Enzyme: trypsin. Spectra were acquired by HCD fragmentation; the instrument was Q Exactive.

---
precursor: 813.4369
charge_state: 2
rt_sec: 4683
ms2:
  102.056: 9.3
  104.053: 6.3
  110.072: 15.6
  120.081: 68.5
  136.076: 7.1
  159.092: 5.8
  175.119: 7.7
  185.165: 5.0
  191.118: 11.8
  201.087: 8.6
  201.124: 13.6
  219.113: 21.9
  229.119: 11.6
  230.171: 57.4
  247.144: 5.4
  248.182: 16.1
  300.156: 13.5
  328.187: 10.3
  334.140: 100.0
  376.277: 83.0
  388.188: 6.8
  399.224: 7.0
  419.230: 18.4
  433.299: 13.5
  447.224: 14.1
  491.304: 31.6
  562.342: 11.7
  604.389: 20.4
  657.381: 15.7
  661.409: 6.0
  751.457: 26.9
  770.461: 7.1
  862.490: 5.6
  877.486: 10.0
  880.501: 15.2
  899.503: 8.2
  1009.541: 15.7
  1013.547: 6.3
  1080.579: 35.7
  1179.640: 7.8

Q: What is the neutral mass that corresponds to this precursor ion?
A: The value is 1624.859 Da, the product of (m/z − 1.00728) and 2.

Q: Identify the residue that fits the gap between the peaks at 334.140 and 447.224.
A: The gap amounts to 113.084; the matching residue is leucine or isoleucine (L/I) at residue mass 113.084.

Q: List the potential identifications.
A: FADLVAEEFIDK(tmt) [very high, 99%]

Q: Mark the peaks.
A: imm E at 102.056, imm F at 120.081, a2 at 191.118, internal AE at 201.087, internal DL-CO at 201.124, b2 at 219.113, internal DL at 229.119, whole tag at 230.171, internal ADL at 300.156, internal DLV at 328.187, b3 at 334.140, y1 at 376.277, internal ADLV at 399.224, a4 at 419.230, b4 at 447.224, y2 at 491.304, y3 at 604.389, y4 at 751.457, y5-H2O at 862.490, y5 at 880.501, y6 at 1009.541, y7 at 1080.579, y8 at 1179.640

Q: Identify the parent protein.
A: Collagen alpha-2(VI) chain (COL6A2, A0A669DD31), residues 811 to 822.

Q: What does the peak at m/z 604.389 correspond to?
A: Ion: y3. m/z: 604.389. Corresponds to the last 3 residues (IDK), charge 1+.

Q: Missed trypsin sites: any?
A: Count: 0.